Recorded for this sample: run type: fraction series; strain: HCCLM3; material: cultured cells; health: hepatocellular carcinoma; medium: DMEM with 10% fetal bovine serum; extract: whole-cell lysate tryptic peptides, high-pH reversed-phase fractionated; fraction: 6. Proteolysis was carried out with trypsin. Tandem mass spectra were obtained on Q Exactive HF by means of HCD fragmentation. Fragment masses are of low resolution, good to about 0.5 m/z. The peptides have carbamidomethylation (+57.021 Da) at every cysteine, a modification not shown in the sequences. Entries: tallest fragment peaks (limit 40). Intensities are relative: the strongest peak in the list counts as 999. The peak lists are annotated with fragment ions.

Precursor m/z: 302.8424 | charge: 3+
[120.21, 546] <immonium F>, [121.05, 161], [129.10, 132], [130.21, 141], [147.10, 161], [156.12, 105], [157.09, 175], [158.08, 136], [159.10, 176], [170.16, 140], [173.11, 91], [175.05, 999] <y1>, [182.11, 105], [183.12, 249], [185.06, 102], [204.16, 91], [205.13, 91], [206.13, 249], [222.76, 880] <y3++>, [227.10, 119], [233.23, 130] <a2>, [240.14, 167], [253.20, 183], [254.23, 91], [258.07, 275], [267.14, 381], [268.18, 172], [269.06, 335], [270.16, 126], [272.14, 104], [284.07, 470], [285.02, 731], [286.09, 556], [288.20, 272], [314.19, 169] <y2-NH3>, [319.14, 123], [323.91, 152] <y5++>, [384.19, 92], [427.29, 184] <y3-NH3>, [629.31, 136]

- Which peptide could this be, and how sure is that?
  FLSDLRR
Probability correct: 0.85

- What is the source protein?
  E3 ubiquitin-protein ligase RNF213 (RNF213, Q63HN8), residues 2432 to 2438 (not unique: other genes encoding it, 1).

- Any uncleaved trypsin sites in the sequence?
  Missed sites: 1, after R6.

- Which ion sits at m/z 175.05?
  Ion: y1. m/z: 175.05. Corresponds to the last residue (R), charge 1+.